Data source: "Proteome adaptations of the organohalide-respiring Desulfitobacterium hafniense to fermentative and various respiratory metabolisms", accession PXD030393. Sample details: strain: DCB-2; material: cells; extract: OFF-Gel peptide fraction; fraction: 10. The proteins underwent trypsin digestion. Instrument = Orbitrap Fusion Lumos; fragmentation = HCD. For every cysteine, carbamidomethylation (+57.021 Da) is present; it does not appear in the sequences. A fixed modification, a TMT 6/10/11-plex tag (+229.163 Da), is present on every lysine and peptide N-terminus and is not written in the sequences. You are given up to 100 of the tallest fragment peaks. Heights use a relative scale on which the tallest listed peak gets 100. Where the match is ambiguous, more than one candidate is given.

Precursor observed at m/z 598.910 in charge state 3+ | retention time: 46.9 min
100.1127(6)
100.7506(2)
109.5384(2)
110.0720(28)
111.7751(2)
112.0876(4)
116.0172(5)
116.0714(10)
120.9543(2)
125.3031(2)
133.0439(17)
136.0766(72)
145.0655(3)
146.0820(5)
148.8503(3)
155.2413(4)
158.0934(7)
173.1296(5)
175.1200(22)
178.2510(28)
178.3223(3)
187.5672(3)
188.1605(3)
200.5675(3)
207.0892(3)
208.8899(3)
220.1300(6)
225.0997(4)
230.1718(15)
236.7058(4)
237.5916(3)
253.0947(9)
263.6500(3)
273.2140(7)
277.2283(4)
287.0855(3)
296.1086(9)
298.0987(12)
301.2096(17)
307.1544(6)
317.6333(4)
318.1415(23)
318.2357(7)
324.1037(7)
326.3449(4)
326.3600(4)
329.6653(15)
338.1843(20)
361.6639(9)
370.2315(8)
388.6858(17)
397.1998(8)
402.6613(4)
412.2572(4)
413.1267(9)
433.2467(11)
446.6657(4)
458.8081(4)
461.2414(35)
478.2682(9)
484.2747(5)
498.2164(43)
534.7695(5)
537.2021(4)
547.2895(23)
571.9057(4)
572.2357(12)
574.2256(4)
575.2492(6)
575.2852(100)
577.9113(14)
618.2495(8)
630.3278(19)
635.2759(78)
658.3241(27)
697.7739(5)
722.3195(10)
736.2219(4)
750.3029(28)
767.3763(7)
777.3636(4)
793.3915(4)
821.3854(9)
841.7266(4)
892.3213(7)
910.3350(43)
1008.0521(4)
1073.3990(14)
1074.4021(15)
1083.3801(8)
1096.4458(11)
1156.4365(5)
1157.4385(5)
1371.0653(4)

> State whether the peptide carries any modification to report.
Yes. The peptide carries the following: oxidation on M4.

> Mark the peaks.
[(175.1200, "y1 +R"), (338.1843, "y2 +Y"), (498.2164, "y3 +C"), (635.2759, "y4 +H"), (318.1415, "y4 2+"), (750.3029, "y5 +D"), (910.3350, "y6 +C"), (1073.3990, "y7 +Y"), (537.2021, "y7 2+"), (301.2096, "b1 +A"), (461.2414, "b2 +C"), (575.2852, "b3 +N"), (722.3195, "b4 +M[Oxidation]"), (158.0934, "y1-NH3"), (618.2495, "y4-NH3"), (892.3213, "y6-H2O"), (446.6657, "y6-H2O 2+"), (1156.4365, "y8-CH4SO"), (658.3241, "b4-CH4SO"), (821.3854, "b5-CH4SO"), (1096.4458, "b7-CH4SO"), (273.2140, "a1"), (433.2467, "a2"), (547.2895, "a3"), (225.0997, "internal DH-CO"), (253.0947, "internal DH"), (296.1086, "internal YC-CO"), (298.0987, "internal HC"), (324.1037, "internal YC"), (413.1267, "internal CDH"), (110.0720, "H immonium"), (112.0876, "R-NH3 immonium"), (133.0439, "C(cam) immonium"), (136.0766, "Y immonium"), (230.1718, "intact tag"), (1074.4021, "y7 M+1"), (1157.4385, "y8-CH4SO M+1")]

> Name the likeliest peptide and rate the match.
* ACNM[Oxidation]YCDHCYR, probability 0.99

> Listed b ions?
b1, b2, b3 and b4.

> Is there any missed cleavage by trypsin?
No missed sites.

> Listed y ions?
y1, y2, y3, y4, y5, y6 and y7.

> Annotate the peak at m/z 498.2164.
The identity of the m/z 498.2164 peak is y3: the last 3 residues (CYR), charge 1+.